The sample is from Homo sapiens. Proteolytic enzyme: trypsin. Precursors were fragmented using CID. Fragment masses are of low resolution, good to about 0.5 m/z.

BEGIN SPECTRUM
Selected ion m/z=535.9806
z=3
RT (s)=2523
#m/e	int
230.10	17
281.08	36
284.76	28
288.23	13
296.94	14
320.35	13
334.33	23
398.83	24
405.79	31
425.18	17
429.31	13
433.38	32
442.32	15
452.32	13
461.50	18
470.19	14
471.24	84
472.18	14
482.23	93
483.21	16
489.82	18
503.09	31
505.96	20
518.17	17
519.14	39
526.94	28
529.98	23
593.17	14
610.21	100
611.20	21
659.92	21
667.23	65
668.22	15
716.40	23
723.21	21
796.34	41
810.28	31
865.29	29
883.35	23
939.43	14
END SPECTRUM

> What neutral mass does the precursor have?
A neutral mass of 1604.920 Da follows from (m/z − 1.00728) × 3.

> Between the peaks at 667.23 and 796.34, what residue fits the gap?
The gap is 129.11, which matches glutamate (E), residue mass 129.04.

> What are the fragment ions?
288.23 = y2, 425.18 = y3, 482.23 = y4, 610.21 = y5, 723.21 = y6, 810.28 = y7, 405.79 = y7++, 939.43 = y8, 470.19 = y8++, 471.24 = b3, 667.23 = b5, 796.34 = b6, 398.83 = b6++, 883.35 = b7, 442.32 = b7++, 659.92 = b11++, 716.40 = b12++, 593.17 = y5-NH3, 433.38 = b7-H2O++, 489.82 = b8-H2O++, 529.98 = precursor-H2O+++, 472.18 = b3 isotope, 483.21 = y4 isotope, 611.20 = y5 isotope, 668.22 = b5 isotope

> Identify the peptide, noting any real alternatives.
- (+229.16)-ALGPVESLQGHLR: 0.99

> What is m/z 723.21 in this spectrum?
The annotation at m/z 723.21 is y6, which stands for the last 6 residues (LQGHLR), charge 1+.